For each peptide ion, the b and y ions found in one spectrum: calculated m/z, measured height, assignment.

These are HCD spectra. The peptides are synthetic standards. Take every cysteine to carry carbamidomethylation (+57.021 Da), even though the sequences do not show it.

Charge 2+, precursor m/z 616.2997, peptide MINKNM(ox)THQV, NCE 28
245.132  37 b(2) / 246.145  24 y(2) / 359.175  30 b(3) / 493.731  35 b(8)^2+
494.237  60 y(8)^2+ / 557.760  45 b(9)^2+ / 745.330  42 y(6) / 873.425  31 y(7)
986.455  39 b(8) / 987.468  100 y(8)

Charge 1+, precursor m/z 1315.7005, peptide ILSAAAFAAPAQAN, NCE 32
133.061  8 y(1) / 204.098  2 y(2) / 227.175  3 b(2) / 314.207  2 b(3)
332.156  17 y(3) / 385.245  3 b(4) / 403.194  5 y(4) / 456.282  7 b(5)
500.246  100 y(5) / 527.319  14 b(6) / 571.283  26 y(6) / 642.321  2 y(7)
674.387  9 b(7) / 745.424  7 b(8) / 816.461  2 b(9)

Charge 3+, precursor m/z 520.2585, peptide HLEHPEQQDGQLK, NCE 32
147.113  29 y(1) / 251.150  40 b(2) / 259.130  10 b(4)^2+ / 260.197  21 y(2)
307.656  4 b(5)^2+ / 372.177  43 b(6)^2+ / 380.193  33 b(3) / 388.255  1 y(3)
408.714  1 y(7)^2+ / 436.206  21 b(7)^2+ / 445.277  31 y(4) / 500.236  16 b(8)^2+
517.252  79 b(4) / 521.762  100 y(9)^2+ / 557.749  28 b(9)^2+ / 560.304  19 y(5)
586.260  29 b(10)^2+ / 590.291  9 y(10)^2+ / 614.305  1 b(5) / 650.289  25 b(11)^2+
654.813  6 y(11)^2+ / 688.362  18 y(6) / 706.831  3 b(12)^2+ / 711.355  18 y(12)^2+
743.347  11 b(6) / 816.421  31 y(7) / 871.406  6 b(7) / 945.464  20 y(8)
999.464  1 b(8) / 1042.516  22 y(9) / 1114.491  1 b(9) / 1171.513  5 b(10)
1299.571  3 b(11)

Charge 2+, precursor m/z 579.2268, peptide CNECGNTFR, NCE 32
175.119  41 y(1) / 275.081  62 b(2) / 322.187  18 y(2) / 404.123  45 b(3)
423.235  13 y(3) / 537.278  11 y(4) / 594.299  66 y(5) / 754.330  100 y(6)
883.373  96 y(7) / 997.416  18 y(8)

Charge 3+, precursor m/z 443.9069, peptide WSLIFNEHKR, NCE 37
175.119  100 y(1) / 220.640  2 y(3)^2+ / 274.119  2 b(2) / 303.214  7 y(2)
342.183  7 y(5)^2+ / 415.717  11 y(6)^2+ / 440.273  13 y(3) / 472.259  6 y(7)^2+
528.801  2 y(8)^2+ / 569.315  7 y(4) / 683.358  18 y(5) / 830.427  29 y(6)
943.511  9 y(7)

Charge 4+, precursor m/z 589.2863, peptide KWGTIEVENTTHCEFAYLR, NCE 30
175.119  22 y(1) / 288.203  10 y(2) / 358.192  6 b(6)^2+ / 451.266  29 y(3)
473.251  34 b(4) / 479.726  6 y(7)^2+ / 522.303  38 y(4) / 548.256  41 y(8)^2+
586.335  59 b(5) / 598.779  27 y(9)^2+ / 649.303  30 y(10)^2+ / 669.372  26 y(5)
706.325  90 y(11)^2+ / 715.377  100 b(6) / 770.846  76 y(12)^2+ / 798.414  30 y(6)
814.446  28 b(7) / 820.380  53 y(13)^2+ / 843.383  12 b(14)^2+ / 884.902  11 y(14)^2+
958.445  47 y(7) / 1095.504  16 y(8)

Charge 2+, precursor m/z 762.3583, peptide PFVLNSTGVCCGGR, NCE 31
175.119  6 y(1) / 232.140  1 y(2) / 245.128  100 b(2) / 289.162  4 y(3)
344.197  68 b(3) / 449.193  5 y(4) / 457.281  10 b(4) / 571.324  4 b(5)
609.223  13 y(5) / 658.356  2 b(6) / 708.292  5 y(6) / 713.832  2 y(13)^2+
765.313  27 y(7) / 816.425  1 b(8) / 866.361  23 y(8) / 953.393  36 y(9)
1067.436  58 y(10) / 1180.520  51 y(11) / 1279.588  27 y(12) / 1426.657  6 y(13)

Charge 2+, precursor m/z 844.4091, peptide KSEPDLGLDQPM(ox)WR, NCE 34
175.119  67 y(1) / 216.134  30 b(2) / 345.177  92 b(3) / 361.198  28 y(2)
442.230  65 b(4) / 557.257  46 b(5) / 605.286  67 y(4) / 670.341  47 b(6)
672.324  25 y(11)^2+ / 733.345  100 y(5) / 840.446  10 b(8) / 848.372  46 y(6)
955.473  67 b(9) / 961.456  22 y(7) / 1018.477  78 y(8) / 1083.532  12 b(10)
1131.562  42 y(9) / 1246.589  20 y(10) / 1343.641  86 y(11) / 1559.716  20 y(13)

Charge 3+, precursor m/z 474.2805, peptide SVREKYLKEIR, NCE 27
175.119  73 y(1) / 288.203  68 y(2) / 329.716  18 y(5)^2+ / 382.208  37 b(6)^2+
411.248  47 y(6)^2+ / 417.246  77 y(3) / 438.751  38 b(7)^2+ / 472.251  34 b(4)
502.798  23 b(8)^2+ / 545.341  100 y(4) / 567.319  19 b(9)^2+ / 600.346  52 b(5)
658.425  33 y(5) / 763.410  22 b(6) / 876.494  19 b(7)

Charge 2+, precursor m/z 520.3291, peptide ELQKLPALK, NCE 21
147.113  65 y(1) / 243.134  33 b(2) / 260.197  20 y(2) / 371.193  38 b(3)
399.266  100 y(7)^2+ / 428.287  97 y(4) / 455.808  70 y(8)^2+ / 499.287  11 b(4)
541.371  79 y(5) / 612.372  49 b(5) / 669.466  91 y(6) / 780.461  30 b(7)
797.524  94 y(7) / 893.545  77 b(8)

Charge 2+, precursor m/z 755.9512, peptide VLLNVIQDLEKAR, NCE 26
175.119  17 y(1) / 213.160  64 b(2) / 440.287  37 b(4) / 539.355  32 b(5)
593.333  48 y(10)^2+ / 616.378  23 y(5) / 649.875  91 y(11)^2+ / 706.417  31 y(12)^2+
731.405  19 y(6) / 859.463  57 y(7) / 972.547  100 y(8) / 1071.616  22 y(9)
1185.659  40 y(10) / 1298.743  31 y(11)

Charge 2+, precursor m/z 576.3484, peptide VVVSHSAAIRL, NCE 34
132.102  2 y(1) / 199.144  100 b(2) / 288.203  8 y(2) / 298.213  14 b(3)
384.230  56 y(7)^2+ / 385.245  5 b(4) / 401.287  5 y(3) / 427.746  53 y(8)^2+
472.324  12 y(4) / 477.280  65 y(9)^2+ / 510.801  4 b(10)^2+ / 522.303  5 b(5)
526.814  29 y(10)^2+ / 543.361  29 y(5) / 609.336  3 b(6) / 630.393  91 y(6)
751.410  4 b(8) / 767.452  45 y(7) / 854.484  96 y(8) / 864.494  2 b(9)
953.553  77 y(9) / 1052.621  5 y(10)

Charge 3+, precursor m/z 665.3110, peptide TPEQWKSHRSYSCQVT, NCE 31
120.066  28 y(1) / 199.108  7 b(2) / 219.134  12 y(2) / 328.150  3 b(3)
456.209  5 b(4) / 507.223  1 y(4) / 575.791  1 b(9)^2+ / 619.307  1 b(10)^2+
642.288  3 b(5) / 700.839  4 b(11)^2+ / 744.355  8 b(12)^2+ / 769.862  4 y(12)^2+
770.383  5 b(6) / 824.370  33 b(13)^2+ / 833.891  16 y(13)^2+ / 857.415  1 b(7)
888.400  100 b(14)^2+ / 898.413  2 y(14)^2+ / 937.934  21 b(15)^2+ / 994.474  1 b(8)